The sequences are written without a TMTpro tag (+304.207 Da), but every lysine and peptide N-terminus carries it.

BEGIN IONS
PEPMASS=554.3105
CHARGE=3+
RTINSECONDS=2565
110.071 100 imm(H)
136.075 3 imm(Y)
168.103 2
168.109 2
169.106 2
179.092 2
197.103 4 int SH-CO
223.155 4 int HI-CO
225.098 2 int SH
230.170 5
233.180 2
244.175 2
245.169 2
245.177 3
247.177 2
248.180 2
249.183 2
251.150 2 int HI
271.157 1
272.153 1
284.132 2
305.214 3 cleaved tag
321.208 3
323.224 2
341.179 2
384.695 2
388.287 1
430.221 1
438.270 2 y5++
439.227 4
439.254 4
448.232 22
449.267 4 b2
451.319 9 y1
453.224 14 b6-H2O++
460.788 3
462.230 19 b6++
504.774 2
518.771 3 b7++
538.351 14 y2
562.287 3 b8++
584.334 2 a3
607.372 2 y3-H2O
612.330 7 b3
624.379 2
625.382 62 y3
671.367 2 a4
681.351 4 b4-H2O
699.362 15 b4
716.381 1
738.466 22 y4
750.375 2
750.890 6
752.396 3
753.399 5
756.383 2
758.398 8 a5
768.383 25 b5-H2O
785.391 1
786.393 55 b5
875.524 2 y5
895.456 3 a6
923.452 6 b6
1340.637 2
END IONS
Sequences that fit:
* GSYSSHISSK, probability 0.99
Modifications: only the fixed ones | Calculated monoisotopic mass: 1659.9077 Da | Precursor error: +1.2 ppm | Share of listed intensity explained: 80% | Bond coverage: 8 of 9 | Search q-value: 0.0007 | Neutral mass: 1659.910 Da | Order not shown by the fragments: G1-S2

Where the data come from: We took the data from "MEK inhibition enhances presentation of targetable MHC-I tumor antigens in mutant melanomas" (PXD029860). The analysed material came from Homo sapiens. MHC-I peptide immunoprecipitation from melanoma cell lines treated with MEK inhibitors (binimetinib or trametinib), multiplexed quantitative LC-MS/MS on Orbitrap Q Exactive HF-X or Orbitrap Exploris 480. Conditions of this sample: strain: SK-MEL-28; material: melanoma cells. The enzyme used for digestion was trypsin. Data were collected with HCD fragmentation on Orbitrap Exploris 480.